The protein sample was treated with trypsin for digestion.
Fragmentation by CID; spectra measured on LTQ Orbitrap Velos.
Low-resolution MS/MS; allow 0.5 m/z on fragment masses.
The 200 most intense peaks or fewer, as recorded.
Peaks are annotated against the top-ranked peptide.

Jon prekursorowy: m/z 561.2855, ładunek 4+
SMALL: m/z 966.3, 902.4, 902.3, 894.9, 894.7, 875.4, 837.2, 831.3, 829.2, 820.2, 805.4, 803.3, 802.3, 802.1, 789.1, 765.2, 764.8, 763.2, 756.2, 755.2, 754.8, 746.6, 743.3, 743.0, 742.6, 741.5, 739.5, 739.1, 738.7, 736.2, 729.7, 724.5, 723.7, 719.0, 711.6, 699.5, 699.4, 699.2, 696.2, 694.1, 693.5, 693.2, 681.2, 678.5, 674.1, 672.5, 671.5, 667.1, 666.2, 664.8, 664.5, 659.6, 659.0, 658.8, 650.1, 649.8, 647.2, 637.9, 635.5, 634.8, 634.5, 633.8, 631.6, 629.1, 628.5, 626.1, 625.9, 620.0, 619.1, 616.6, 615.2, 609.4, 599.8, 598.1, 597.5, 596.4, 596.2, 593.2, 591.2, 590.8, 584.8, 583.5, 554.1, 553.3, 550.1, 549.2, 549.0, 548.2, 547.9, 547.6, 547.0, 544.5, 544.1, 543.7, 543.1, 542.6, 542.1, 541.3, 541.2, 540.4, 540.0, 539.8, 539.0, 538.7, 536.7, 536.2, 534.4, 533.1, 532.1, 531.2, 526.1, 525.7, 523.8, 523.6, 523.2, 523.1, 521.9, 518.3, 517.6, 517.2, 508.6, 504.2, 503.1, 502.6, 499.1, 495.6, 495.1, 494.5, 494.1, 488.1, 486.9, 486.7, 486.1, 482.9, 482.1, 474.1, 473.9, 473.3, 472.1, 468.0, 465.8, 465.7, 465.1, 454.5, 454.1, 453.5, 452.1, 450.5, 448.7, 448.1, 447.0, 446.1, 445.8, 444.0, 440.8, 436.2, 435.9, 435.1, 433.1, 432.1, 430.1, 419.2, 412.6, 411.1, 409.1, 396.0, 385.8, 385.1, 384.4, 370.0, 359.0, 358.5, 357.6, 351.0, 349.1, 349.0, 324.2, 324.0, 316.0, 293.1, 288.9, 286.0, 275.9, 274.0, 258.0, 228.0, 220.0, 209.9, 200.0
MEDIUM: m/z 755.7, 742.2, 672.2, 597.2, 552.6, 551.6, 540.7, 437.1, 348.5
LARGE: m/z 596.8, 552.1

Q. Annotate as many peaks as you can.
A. 448.1 -> y4 | 357.6 -> y6++ +EH | 597.2 -> y16+++ | 437.1 -> b4-NH3 | 755.7 -> b14-H2O++

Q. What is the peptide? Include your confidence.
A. QVLLPSKDVM[Oxidation]QGTDEHVVCK
ID confidence: 99%
Competing matches: none found

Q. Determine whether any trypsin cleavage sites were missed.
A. Yes: after K7 (1 in all).